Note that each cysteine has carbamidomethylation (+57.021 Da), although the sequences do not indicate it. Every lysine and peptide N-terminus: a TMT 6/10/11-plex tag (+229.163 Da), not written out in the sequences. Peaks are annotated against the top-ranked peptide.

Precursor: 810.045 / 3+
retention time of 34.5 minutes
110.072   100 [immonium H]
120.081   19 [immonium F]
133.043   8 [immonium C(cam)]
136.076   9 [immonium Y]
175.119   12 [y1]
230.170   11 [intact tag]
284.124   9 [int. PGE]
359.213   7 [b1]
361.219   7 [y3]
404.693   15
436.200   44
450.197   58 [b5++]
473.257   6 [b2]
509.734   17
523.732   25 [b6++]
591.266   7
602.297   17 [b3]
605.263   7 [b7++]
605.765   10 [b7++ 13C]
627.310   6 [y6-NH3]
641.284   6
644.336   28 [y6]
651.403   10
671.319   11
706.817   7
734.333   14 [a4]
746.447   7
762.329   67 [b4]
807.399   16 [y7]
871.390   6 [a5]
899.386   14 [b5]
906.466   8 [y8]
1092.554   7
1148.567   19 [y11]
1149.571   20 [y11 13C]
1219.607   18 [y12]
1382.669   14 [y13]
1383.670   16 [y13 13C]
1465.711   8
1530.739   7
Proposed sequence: ENECHFYAGGQVYPGEVSR
Probability: 0.99
Also possible: n/a
Modified residues: only the fixed ones
Elemental formula: C103[13C]4H155N28[15N]O34S
Calculated mass: 2427.1116 Da
Intensity explained: 79%
Cleavages seen: 13 of 18
Neutral mass: 2427.113 Da
Order taken from the database: G9-Q11, P14-E16, V17-S18

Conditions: Sampled organism(s): Rattus norvegicus. Digest: trypsin. The spectra come from Q Exactive, and fragmentation was by HCD.